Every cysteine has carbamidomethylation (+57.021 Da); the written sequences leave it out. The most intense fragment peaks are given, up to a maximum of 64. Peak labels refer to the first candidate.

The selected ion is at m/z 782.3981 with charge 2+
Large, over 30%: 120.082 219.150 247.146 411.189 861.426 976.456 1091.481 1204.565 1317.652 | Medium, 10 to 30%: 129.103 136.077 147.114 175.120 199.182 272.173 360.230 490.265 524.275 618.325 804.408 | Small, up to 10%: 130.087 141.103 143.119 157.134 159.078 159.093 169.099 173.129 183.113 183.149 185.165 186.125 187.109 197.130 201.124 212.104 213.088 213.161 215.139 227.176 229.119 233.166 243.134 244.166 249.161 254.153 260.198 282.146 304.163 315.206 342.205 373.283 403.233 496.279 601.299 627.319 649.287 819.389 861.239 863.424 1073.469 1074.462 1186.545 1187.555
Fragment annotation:
175.120  y1 +R
304.163  y2 +E
403.233  y3 +V
490.265  y4 +S
618.325  y5 +Q
804.408  y6 +W
861.426  y7 +G
976.456  y8 +D
1091.481  y9 +D
1204.565  y10 +I
1317.652  y11 +I
247.146  b2 +FV
360.230  b3 +I
601.299  y5-NH3
1073.469  y9-H2O
1074.462  y9-NH3
219.150  a2
169.099  internal SV-H2O
185.165  internal VI-CO
187.109  internal SV
199.182  internal II-CO
201.124  internal ID-CO
213.161  internal VI
227.176  internal II
229.119  internal ID
342.205  internal IID
120.082  F immonium
159.093  W immonium
Putative peptide: FVIIDDGWQSVER (prob. 0.99)
Modifications: none
Formula: C71H106N18O22
Monoisotopic mass: 1562.7729 Da
Matched intensity: 77%
Bonds covered: 11 of 12

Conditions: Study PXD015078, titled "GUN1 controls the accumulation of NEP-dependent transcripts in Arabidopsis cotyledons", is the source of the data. Sample species: Arabidopsis thaliana. Conditions of this sample: strain: Col-0; genotype: wild type; material: seedlings (cotyledons); treatment: lincomycin; time: 6 days after sowing; extract: soluble protein fraction. Cleaved with trypsin. Spectrometer: Q Exactive.